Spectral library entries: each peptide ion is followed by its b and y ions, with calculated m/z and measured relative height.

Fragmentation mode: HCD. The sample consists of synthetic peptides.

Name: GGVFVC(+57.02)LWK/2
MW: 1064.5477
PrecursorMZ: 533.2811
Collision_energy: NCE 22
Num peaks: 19
115.050 1 b2
147.113 14 y1
214.119 42 b3
303.657 1 y4 2+
333.192 24 y2
353.191 1 y5 2+
361.187 15 b4
426.725 35 y6 2+
446.276 5 y3
460.255 9 b5
476.260 22 y7 2+
504.770 2 y8 2+
606.307 36 y4
620.286 2 b6
705.375 55 y5
733.370 5 b7
852.444 100 y6
919.449 8 b8
951.512 2 y7

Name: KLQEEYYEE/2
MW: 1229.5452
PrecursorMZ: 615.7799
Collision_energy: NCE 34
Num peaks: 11
148.060 100 y1
242.186 7 b2
277.103 11 y2
314.669 1 b5 2+
370.245 8 b3
440.166 4 y3
499.287 6 b4
628.330 20 b5
791.393 42 b6
954.457 18 b7
1083.499 6 b8

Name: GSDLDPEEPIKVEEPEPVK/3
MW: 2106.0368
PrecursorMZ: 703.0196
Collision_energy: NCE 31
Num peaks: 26
145.061 6 b2
147.113 8 y1
246.181 1 y2
260.088 28 b3
343.234 28 y3
373.172 5 b4
472.277 1 y4
488.199 6 b5
527.793 3 y9 2+
569.329 17 y5
632.861 12 y11 2+
697.382 13 y12 2+
698.372 7 y6
761.904 5 y13 2+
810.430 100 y14 2+
827.415 8 y7
843.337 1 b8
867.943 28 y15 2+
924.485 8 y16 2+
926.483 12 y8
981.999 7 y17 2+
1054.578 7 y9
1167.662 2 y10
1264.715 18 y11
1393.757 3 y12
1522.800 1 y13

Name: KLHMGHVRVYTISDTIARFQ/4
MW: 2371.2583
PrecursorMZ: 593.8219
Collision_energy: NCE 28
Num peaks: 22
147.076 44 y1
294.145 3 y2
317.687 6 y5 2+
441.577 4 b11 3+
450.246 7 y3
508.282 7 b13 3+
521.283 68 y4
546.624 5 b14 3+
580.307 100 b15 3+
602.660 6 y15 3+
611.337 5 b10 2+
634.367 23 y5
661.861 21 b11 2+
693.714 5 b18 3+
718.403 20 b12 2+
735.415 11 y6
748.728 10 y19 3+
761.919 12 b13 2+
819.433 25 b14 2+
850.442 7 y7
869.956 21 b15 2+
937.474 4 y8

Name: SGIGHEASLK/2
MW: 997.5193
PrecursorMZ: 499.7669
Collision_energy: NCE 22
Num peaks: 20
145.061 4 b2
147.113 33 y1
258.145 18 b3
260.197 10 y2
315.166 14 b4
342.687 11 y6 2+
347.229 9 y3
371.198 72 y7 2+
418.266 17 y4
427.740 63 y8 2+
452.225 16 b5
456.251 29 y9 2+
547.309 27 y5
581.268 14 b6
652.305 11 b7
684.367 34 y6
739.337 14 b8
741.389 100 y7
852.421 29 b9
854.473 7 y8